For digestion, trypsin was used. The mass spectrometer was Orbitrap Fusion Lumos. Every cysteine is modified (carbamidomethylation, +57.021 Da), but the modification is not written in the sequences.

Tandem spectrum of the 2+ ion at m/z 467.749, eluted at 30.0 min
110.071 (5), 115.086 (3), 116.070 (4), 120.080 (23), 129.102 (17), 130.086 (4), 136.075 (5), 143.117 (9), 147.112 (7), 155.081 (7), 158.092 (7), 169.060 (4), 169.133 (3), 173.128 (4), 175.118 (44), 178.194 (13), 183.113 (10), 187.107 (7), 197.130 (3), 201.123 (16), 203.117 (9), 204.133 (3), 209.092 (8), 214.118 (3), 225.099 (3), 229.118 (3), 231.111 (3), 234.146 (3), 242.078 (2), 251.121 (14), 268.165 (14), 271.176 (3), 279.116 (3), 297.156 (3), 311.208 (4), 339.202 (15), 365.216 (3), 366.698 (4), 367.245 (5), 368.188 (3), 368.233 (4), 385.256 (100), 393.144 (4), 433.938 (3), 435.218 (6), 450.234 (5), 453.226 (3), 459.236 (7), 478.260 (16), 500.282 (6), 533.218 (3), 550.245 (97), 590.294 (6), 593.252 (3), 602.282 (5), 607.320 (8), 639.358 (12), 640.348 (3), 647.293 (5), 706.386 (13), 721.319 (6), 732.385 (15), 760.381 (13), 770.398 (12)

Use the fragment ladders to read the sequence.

Precursor at m/z 467.749 and 2+, hence neutral mass 933.483 Da.

Take water plus a proton (19.018) as the start and read the y series from the C-terminus:
y1 175.118: +156.100 = R
y3 385.256: +210.138 = possibly L/I + P
y4 500.282: +115.026 = D
Step from the final y ion to the whole peptide (MH+): 434.21 = residues left unassigned

Reading the b ions from the N-terminus, with a proton (1.007) as the start:
b2 279.116: +278.109 = possibly D + Y, or F + M
b3 435.218: +156.102 = R
b4 550.245: +115.027 = D
b5 647.293: +97.048 = P
b6 760.381: +113.088 = L/I
From the end of the b ladder to the whole peptide (MH+, less water): 156.10 = R

Reading, N- to C-terminus: <278.109>RDPLR (unresolved stretches are given as masses). Read L as L or I.

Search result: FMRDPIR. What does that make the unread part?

Gap 278.109 -> FM (278.109)
Total: 933.485 Da calculated, 933.483 Da from the precursor.

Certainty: secure, 99%
Fragment annotation: 120.08 = imm(F) | 158.09 = y1-NH3 | 175.12 = y1 | 251.12 = a2 | 271.18 = y2-NH3 | 279.12 = b2 | 367.25 = y3-H2O | 368.23 = y3-NH3 | 385.26 = y3 | 435.22 = b3 | 459.24 = parent-NH3++ | 500.28 = y4 | 533.22 = b4-NH3 | 550.25 = b4 | 639.36 = y5-NH3 | 647.29 = b5 | 732.39 = a6 | 760.38 = b6 | 770.40 = y6-NH3